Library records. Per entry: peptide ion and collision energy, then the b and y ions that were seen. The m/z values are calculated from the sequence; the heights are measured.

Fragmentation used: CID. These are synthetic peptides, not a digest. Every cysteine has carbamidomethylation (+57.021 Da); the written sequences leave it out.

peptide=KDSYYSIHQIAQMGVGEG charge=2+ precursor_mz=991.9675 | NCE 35
-----
- 331.161 | 1 [b_3],
- 361.172 | 1 [y_4],
- 418.193 | 5 [y_5],
- 494.225 | 3 [b_4],
- 549.234 | 12 [y_6],
- 618.306 | 2 [b_10²⁺],
- 620.311 | 3 [y_12²⁺],
- 653.825 | 5 [b_11²⁺],
- 657.288 | 10 [b_5],
- 677.292 | 9 [y_7],
- 717.854 | 11 [b_12²⁺],
- 744.320 | 7 [b_6],
- 745.359 | 8 [y_14²⁺],
- 748.329 | 19 [y_8],
- 783.375 | 19 [b_13²⁺],
- 811.885 | 25 [b_14²⁺],
- 826.891 | 6 [y_15²⁺],
- 857.404 | 27 [b_7],
- 861.413 | 70 [y_9],
- 861.419 | 70 [b_15²⁺],
- 870.406 | 5 [y_16²⁺],
- 889.930 | 25 [b_16²⁺],
- 927.920 | 46 [y_17²⁺],
- 954.451 | 100 [b_17²⁺],
- 994.463 | 2 [b_8],
- 1122.521 | 25 [b_9],
- 1126.531 | 35 [y_11],
- 1235.605 | 47 [b_10],
- 1239.615 | 5 [y_12],
- 1306.643 | 27 [b_11],
- 1326.647 | 14 [y_13],
- 1434.701 | 24 [b_12],
- 1489.710 | 4 [y_14],
- 1565.742 | 21 [b_13],
- 1622.763 | 2 [b_14],
- 1652.774 | 2 [y_15],
- 1721.832 | 1 [b_15],
- 1739.806 | 4 [y_16],
- 1778.853 | 1 [b_16],
- 1854.833 | 2 [y_17]
-----

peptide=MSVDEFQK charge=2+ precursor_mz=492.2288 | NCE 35
-----
- 147.113 | 2 [y_1],
- 219.080 | 29 [b_2],
- 275.171 | 3 [y_2],
- 276.145 | 1 [y_4²⁺],
- 318.148 | 5 [b_3],
- 383.193 | 9 [y_6²⁺],
- 422.240 | 9 [y_3],
- 426.709 | 3 [y_7²⁺],
- 433.175 | 8 [b_4],
- 551.282 | 11 [y_4],
- 562.218 | 3 [b_5],
- 666.309 | 63 [y_5],
- 709.286 | 3 [b_6],
- 765.378 | 100 [y_6],
- 837.345 | 11 [b_7],
- 852.410 | 83 [y_7]
-----

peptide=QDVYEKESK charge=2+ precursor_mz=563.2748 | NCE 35
-----
- 234.145 | 75 [y_2],
- 244.093 | 11 [b_2],
- 246.145 | 9 [y_4²⁺],
- 343.161 | 13 [b_3],
- 363.187 | 16 [y_3],
- 382.185 | 3 [b_6²⁺],
- 392.198 | 14 [y_6²⁺],
- 441.732 | 56 [y_7²⁺],
- 446.706 | 18 [b_7²⁺],
- 490.222 | 26 [b_8²⁺],
- 491.282 | 78 [y_4],
- 499.245 | 93 [y_8²⁺],
- 506.225 | 22 [b_4],
- 620.325 | 64 [y_5],
- 635.267 | 11 [b_5],
- 763.362 | 7 [b_6],
- 783.388 | 100 [y_6],
- 882.457 | 16 [y_7],
- 892.405 | 53 [b_7],
- 979.437 | 25 [b_8],
- 997.484 | 24 [y_8]
-----

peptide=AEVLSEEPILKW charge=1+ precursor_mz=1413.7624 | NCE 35
-----
- 413.239 | 4 [b_4],
- 446.276 | 4 [y_3],
- 500.271 | 3 [b_5],
- 559.360 | 1 [y_4],
- 629.314 | 7 [b_6],
- 656.413 | 100 [y_5],
- 758.357 | 30 [b_7],
- 785.456 | 17 [y_6],
- 855.409 | 16 [b_8],
- 914.498 | 6 [y_7],
- 968.494 | 42 [b_9],
- 1001.530 | 21 [y_8],
- 1081.578 | 45 [b_10],
- 1114.614 | 10 [y_9],
- 1209.672 | 12 [b_11],
- 1213.683 | 32 [y_10],
- 1342.725 | 2 [y_11]
-----

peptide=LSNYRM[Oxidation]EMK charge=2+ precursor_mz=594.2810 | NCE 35
-----
- 201.123 | 10 [b_2],
- 278.153 | 10 [y_2],
- 315.166 | 5 [b_3],
- 355.670 | 1 [y_5²⁺],
- 391.187 | 1 [b_6²⁺],
- 407.196 | 1 [y_3],
- 437.202 | 7 [y_6²⁺],
- 455.708 | 6 [b_7²⁺],
- 478.230 | 9 [b_4],
- 494.223 | 57 [y_7²⁺],
- 521.228 | 18 [b_8²⁺],
- 537.739 | 100 [y_8²⁺],
- 554.231 | 50 [y_4],
- 634.331 | 32 [b_5],
- 710.332 | 24 [y_5],
- 781.366 | 6 [b_6],
- 873.396 | 24 [y_6],
- 910.409 | 17 [b_7],
- 987.439 | 35 [y_7],
- 1041.449 | 79 [b_8],
- 1074.471 | 9 [y_8]
-----

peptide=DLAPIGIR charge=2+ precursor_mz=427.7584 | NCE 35
-----
- 175.119 | 1 [y_1],
- 229.118 | 40 [b_2],
- 278.184 | 21 [y_5²⁺],
- 288.203 | 1 [y_2],
- 300.155 | 55 [b_3],
- 313.703 | 11 [y_6²⁺],
- 345.224 | 3 [y_3],
- 370.245 | 1 [y_7²⁺],
- 397.208 | 1 [b_4],
- 458.309 | 1 [y_4],
- 510.292 | 2 [b_5],
- 555.361 | 100 [y_5],
- 567.314 | 1 [b_6],
- 626.398 | 47 [y_6],
- 680.398 | 1 [b_7]
-----

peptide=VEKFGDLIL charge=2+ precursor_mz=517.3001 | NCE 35
-----
- 229.118 | 16 [b_2],
- 245.186 | 10 [y_2],
- 252.644 | 1 [b_4²⁺],
- 281.155 | 1 [b_5²⁺],
- 338.669 | 1 [b_6²⁺],
- 357.213 | 13 [b_3],
- 358.270 | 6 [y_3],
- 395.211 | 10 [b_7²⁺],
- 403.245 | 1 [y_7²⁺],
- 451.753 | 100 [b_8²⁺],
- 467.766 | 1 [y_8²⁺],
- 473.297 | 3 [y_4],
- 504.282 | 4 [b_4],
- 530.318 | 1 [y_5],
- 561.303 | 5 [b_5],
- 676.330 | 12 [b_6],
- 677.387 | 15 [y_6],
- 789.414 | 56 [b_7],
- 805.482 | 56 [y_7],
- 902.498 | 49 [b_8],
- 934.524 | 6 [y_8]
-----

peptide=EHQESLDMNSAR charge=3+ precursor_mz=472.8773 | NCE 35
-----
- 175.119 | 10 [y_1],
- 198.087 | 1 [b_3²⁺],
- 224.119 | 2 [y_4²⁺],
- 246.156 | 11 [y_2],
- 262.609 | 2 [b_4²⁺],
- 267.109 | 3 [b_2],
- 289.639 | 35 [y_5²⁺],
- 306.125 | 10 [b_5²⁺],
- 333.188 | 39 [y_3],
- 347.153 | 47 [y_6²⁺],
- 362.667 | 32 [b_6²⁺],
- 395.167 | 10 [b_3],
- 403.695 | 11 [y_7²⁺],
- 420.180 | 99 [b_7²⁺],
- 447.211 | 100 [y_8²⁺],
- 447.231 | 100 [y_4],
- 485.700 | 41 [b_8²⁺],
- 524.210 | 15 [b_4],
- 542.722 | 36 [b_9²⁺],
- 578.271 | 41 [y_5],
- 586.238 | 12 [b_10²⁺],
- 611.242 | 57 [b_5],
- 621.756 | 6 [b_11²⁺],
- 644.291 | 18 [y_11²⁺],
- 693.298 | 42 [y_6],
- 724.326 | 29 [b_6],
- 806.383 | 2 [y_7],
- 839.353 | 33 [b_7],
- 970.393 | 1 [b_8]
-----